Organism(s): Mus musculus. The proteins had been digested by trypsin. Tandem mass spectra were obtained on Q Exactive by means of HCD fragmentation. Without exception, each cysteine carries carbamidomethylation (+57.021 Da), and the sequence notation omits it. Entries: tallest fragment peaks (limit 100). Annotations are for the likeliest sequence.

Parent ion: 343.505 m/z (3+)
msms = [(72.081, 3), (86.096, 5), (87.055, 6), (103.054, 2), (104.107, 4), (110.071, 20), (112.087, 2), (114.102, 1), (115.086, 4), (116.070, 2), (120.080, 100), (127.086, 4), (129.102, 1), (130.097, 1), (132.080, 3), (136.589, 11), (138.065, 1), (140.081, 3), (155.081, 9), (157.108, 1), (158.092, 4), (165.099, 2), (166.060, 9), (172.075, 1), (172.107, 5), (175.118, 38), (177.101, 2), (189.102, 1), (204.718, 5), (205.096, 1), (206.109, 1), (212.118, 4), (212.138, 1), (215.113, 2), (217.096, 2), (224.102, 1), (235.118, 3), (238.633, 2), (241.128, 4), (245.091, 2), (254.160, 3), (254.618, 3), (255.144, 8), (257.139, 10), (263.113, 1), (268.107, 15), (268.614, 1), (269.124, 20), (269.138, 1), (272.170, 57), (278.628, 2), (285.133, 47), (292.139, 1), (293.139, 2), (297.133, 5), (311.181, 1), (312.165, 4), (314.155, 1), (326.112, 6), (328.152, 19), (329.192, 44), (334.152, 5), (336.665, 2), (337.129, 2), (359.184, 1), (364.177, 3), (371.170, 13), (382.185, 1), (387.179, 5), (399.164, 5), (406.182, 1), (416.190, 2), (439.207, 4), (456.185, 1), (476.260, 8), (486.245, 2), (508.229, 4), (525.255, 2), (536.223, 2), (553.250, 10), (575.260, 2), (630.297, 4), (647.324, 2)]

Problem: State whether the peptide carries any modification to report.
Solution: The answer is no.

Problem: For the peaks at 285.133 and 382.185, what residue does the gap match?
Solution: The difference is 97.052, which corresponds to proline (P), residue mass 97.053.

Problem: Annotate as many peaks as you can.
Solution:
m/z 175.118: y1
m/z 272.170: y2
m/z 136.589: y2 2+
m/z 329.192: y3
m/z 165.099: y3 2+
m/z 476.260: y4
m/z 238.633: y4 2+
m/z 647.324: y6
m/z 285.133: b2
m/z 382.185: b3
m/z 439.207: b4
m/z 553.250: b5
m/z 157.108: y1-H2O
m/z 158.092: y1-NH3
m/z 254.160: y2-H2O
m/z 255.144: y2-NH3
m/z 311.181: y3-H2O
m/z 312.165: y3-NH3
m/z 630.297: y6-NH3
m/z 364.177: b3-H2O
m/z 536.223: b5-NH3
m/z 268.614: b5-NH3 2+
m/z 257.139: a2
m/z 525.255: a5
m/z 127.086: internal PG-CO
m/z 155.081: internal PG
m/z 177.101: internal FG-CO
m/z 205.096: internal FG
m/z 235.118: internal HP
m/z 269.124: internal PGN
m/z 292.139: internal HPG
m/z 406.182: internal HPGN
m/z 416.190: internal PGNF
m/z 87.055: Imm-N
m/z 110.071: Imm-H
m/z 112.087: Imm-R-NH3
m/z 120.080: Imm-F

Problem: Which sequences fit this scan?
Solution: FHPGNFGPR - almost certain, 99%